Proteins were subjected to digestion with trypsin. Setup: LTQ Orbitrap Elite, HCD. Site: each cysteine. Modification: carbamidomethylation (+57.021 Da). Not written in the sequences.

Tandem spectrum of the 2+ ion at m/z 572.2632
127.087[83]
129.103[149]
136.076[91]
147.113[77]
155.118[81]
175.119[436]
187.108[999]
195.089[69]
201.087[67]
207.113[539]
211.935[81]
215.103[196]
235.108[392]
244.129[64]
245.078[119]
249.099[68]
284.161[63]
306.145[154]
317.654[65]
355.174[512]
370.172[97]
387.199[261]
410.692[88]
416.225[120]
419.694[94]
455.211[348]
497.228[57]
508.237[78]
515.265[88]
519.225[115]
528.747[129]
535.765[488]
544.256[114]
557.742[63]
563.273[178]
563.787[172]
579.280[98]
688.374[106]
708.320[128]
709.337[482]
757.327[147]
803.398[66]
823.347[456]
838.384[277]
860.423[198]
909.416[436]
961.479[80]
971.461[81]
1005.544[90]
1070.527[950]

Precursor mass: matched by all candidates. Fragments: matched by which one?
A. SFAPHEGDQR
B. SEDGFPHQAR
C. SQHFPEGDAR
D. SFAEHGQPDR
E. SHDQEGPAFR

The answer is SFAEHGQPDR, option D.

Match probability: 0.99
Interpreted peaks: 175.119 = y1; 195.089 = internal HG; 201.087 = internal AE; 207.113 = a2; 235.108 = b2; 306.145 = b3; 355.174 = y6(2+); 370.172 = y3-NH3; 387.199 = y3; 410.692 = y7-H2O(2+); 419.694 = y7(2+); 455.211 = y8(2+); 528.747 = y9(2+); 709.337 = y6; 757.327 = b7; 838.384 = y7; 909.416 = y8